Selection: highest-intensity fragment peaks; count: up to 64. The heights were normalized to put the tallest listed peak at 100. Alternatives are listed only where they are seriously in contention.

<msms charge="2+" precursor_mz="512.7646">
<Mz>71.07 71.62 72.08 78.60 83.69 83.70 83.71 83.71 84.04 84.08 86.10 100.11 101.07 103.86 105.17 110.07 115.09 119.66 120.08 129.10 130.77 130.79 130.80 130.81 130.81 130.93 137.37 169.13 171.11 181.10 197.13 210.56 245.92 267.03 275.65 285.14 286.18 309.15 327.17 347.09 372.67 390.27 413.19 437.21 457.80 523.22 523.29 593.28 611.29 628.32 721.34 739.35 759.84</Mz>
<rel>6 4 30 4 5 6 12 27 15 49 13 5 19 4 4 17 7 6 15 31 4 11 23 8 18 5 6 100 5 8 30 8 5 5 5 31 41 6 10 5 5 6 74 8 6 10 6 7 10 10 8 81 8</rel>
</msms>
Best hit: FHQPTQPVA (prob. 99%)
PTMs: none
Molecular formula: C47H69N13O13
Precursor mass error: +0.8 ppm
Explained intensity: 44%
Cleavages seen: 4 of 8
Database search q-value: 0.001
Protein match: Ubiquitin-conjugating enzyme E2 J1 (UBE2J1, Q9Y385)
Species: Homo sapiens
Measured neutral mass: 1023.515 Da
Order not fixed by the main ion series: F1-H2, P4-T5, P7-A9
Explained peaks:
- b6+, 739.35
- b3+, 413.19
- y3+, 286.18
- b2+, 285.14
- immonium V, 72.08
- immonium Q, 101.07
- immonium H, 110.07
- immonium Q-NH3, 84.04
- immonium F, 120.08
- int QPT, 327.17
- b5+, 611.29
- b6-H2O+, 721.34
- b5-H2O+, 593.28
- int PTQPV, 523.29
- int QPT-H2O, 309.15
- y2-H2O+, 171.11

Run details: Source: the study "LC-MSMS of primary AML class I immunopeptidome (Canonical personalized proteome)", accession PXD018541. Sample source (organism): Homo sapiens. Conditions of this sample: material: leukemic blasts; clinical group: acute myeloid leukemia; extract: MHC class I peptides. No enzymatic digestion preceded the measurement of these peptides. Source instrument: Q Exactive HF.